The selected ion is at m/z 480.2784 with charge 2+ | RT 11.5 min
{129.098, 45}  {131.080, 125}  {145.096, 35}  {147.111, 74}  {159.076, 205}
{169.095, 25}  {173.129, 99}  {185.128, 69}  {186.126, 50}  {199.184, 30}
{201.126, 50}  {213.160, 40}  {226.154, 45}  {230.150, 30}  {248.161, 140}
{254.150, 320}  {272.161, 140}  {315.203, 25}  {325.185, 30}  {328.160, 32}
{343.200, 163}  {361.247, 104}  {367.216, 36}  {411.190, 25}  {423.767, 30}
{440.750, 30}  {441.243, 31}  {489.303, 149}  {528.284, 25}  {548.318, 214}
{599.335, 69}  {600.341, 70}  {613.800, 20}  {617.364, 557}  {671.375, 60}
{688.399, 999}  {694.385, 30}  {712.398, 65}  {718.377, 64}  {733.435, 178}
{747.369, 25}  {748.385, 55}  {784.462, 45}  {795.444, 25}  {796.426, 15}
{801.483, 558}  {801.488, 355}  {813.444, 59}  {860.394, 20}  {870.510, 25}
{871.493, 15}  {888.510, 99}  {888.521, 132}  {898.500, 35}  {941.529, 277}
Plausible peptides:
1) ASLAQQITK: 99%
Formula: C41H74N12O14; Calculated monoisotopic mass: 958.5447 Da; Backbone bonds with an ion: 8 of 8; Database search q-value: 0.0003; Order not shown by the fragments: none
Annotation:
ion	m/z
a2	131.080
y1	147.111
b2	159.076
int LA	185.128
y2-18	230.150
y2	248.161
b3-18	254.150
b3	272.161
a4	315.203
b4-18	325.185
int AQQ	328.160
b4	343.200
y3	361.247
int LAQQ	441.243
y4	489.303
y5-17	600.341
y5	617.364
y6-17	671.375
y6	688.399
b7-18	694.385
b7	712.398
y7-17	784.462
b8-18	795.444
b8-17	796.426
y7	801.483
b8	813.444
y8-18	870.510
y8-17	871.493
y8	888.510

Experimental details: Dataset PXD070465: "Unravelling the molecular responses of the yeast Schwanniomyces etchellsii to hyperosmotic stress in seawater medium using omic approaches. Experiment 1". Cells lysed, protein cleaned on 1D SDS-PAGE gel, trypsin digestion; nanoLC C18, 45 min gradient, TripleTOF 6600plus in SWATH mode, spectral library from gel slices. Proteins were cut into peptides with trypsin. What were the spectra measured on? TripleTOF 6600+.